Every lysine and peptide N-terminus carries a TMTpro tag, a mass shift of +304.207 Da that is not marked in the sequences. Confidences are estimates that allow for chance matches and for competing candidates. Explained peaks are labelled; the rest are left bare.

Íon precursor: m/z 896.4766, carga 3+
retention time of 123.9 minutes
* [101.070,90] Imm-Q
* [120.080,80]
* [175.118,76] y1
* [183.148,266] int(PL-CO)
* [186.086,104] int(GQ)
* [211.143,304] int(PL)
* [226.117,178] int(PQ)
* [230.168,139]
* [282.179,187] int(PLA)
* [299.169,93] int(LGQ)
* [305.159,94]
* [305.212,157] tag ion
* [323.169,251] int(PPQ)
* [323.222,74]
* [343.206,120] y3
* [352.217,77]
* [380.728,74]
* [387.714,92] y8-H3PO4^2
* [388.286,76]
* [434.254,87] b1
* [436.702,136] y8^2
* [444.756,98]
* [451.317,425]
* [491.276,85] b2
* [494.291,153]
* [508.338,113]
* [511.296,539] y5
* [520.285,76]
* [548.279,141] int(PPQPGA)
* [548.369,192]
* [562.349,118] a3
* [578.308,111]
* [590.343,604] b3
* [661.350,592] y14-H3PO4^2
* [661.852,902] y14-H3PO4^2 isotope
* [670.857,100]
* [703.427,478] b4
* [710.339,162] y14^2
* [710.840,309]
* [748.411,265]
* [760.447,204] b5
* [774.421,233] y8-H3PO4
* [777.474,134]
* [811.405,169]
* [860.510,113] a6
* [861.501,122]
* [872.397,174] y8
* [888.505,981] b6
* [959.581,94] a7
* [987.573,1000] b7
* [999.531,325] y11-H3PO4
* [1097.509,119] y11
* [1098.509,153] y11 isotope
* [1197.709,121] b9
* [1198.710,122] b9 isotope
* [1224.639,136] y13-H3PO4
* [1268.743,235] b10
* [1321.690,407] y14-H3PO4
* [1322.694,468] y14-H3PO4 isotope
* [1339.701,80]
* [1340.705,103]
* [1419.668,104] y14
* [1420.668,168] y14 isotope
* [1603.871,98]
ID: EGVLGQVPLAPPQPGAPPS(+79.97)PAPAR
ID confidence: very strong
Modifications: phosphorylation on S19; Formula: C112[13C]7H193N30[15N]2O36P; Monoisotopic mass: 2686.4168 Da; Error: -3.3 ppm; Share of listed intensity explained: 78%; Cleavages seen: 14 of 23; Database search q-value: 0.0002; Precursor neutral mass: 2686.408 Da; Stretches of unproven order: P8-L9, P11-Q13, P14-A16, P17-S19, P20-A21, P22-A23

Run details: The sample: fraction: 5. Proteolytic enzyme: trypsin. Fragmented using HCD.